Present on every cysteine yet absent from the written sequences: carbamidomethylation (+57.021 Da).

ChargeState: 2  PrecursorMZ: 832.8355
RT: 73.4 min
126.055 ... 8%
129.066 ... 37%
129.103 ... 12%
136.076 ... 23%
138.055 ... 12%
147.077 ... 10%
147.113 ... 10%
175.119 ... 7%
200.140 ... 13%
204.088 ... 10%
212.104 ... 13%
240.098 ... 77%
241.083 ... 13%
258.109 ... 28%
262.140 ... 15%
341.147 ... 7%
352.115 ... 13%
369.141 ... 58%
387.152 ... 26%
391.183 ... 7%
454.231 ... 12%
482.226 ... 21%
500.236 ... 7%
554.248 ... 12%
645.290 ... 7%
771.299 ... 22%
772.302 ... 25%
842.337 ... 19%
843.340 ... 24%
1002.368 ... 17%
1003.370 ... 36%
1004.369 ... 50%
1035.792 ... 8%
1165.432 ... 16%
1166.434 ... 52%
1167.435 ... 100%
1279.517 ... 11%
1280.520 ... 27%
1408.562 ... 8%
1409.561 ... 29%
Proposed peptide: EQEIYCAGCYEDK 99%
Theoretical neutral mass: 1663.6494 Da
Mass error: +4.2 ppm
Intensity explained: 47%
Measured neutral mass: 1663.656 Da
Assigned peaks:
mz,ion
129.066,internal AG
129.103,y1-H2O+
136.076,imm. Y
147.113,y1+
240.098,b2-H2O+
241.083,b2-NH3+
258.109,b2+
262.140,y2+
369.141,b3-H2O+
387.152,b3+
391.183,y3+
482.226,b4-H2O+
500.236,b4+
554.248,y4+
645.290,b5-H2O+
771.299,y6+
842.337,y7+
1002.368,y8+
1165.432,y9+

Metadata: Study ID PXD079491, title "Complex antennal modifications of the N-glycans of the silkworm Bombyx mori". The sample was prepared from Bombyx mori. Silkworm proteins, HILIC-enriched and trypsin-digested in solution (or gel bands in-gel digested), run on an Ultimate 3000 nano-HPLC with PepMap precolumn and a Q Exactive HF by LC-MS/MS. Conditions of this sample: extract: HILIC glycopeptide enrichment, trypsin in-solution digest. Protease: trypsin. MS2 spectra: HCD, acquired on Q Exactive HF.